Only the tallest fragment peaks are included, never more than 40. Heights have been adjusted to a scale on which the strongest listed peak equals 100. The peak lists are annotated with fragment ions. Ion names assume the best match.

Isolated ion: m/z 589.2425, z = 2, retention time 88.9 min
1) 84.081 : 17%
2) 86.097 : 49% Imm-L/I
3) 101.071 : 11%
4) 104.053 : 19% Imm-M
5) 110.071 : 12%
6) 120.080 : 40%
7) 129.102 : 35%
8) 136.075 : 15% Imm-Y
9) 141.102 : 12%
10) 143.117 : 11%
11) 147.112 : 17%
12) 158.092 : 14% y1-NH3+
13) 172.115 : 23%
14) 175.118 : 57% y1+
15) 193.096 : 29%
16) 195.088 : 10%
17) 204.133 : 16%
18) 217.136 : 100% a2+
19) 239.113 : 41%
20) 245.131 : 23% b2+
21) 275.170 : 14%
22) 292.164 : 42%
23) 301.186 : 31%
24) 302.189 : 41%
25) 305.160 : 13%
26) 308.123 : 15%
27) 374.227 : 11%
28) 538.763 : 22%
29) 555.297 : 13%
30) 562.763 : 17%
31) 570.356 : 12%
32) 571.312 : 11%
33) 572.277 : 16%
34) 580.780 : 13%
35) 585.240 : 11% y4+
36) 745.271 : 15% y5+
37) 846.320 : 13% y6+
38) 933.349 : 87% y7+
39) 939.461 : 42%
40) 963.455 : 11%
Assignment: MISTC[Carbamidomethyl]SYC[Carbamidomethyl]R
Reliability: 99%
Formula: C46H76N14O16S3
Precursor error: -1.8 ppm
Explained intensity: 40%
Bonds covered: 5 of 8
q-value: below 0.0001

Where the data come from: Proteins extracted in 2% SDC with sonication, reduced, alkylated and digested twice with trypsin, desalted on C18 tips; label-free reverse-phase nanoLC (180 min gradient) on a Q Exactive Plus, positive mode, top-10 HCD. Sample conditions: organism: Synechococcus; treatment: cyanophage infection. Proteins were proteolysed with trypsin. MS2 fragmentation method: HCD.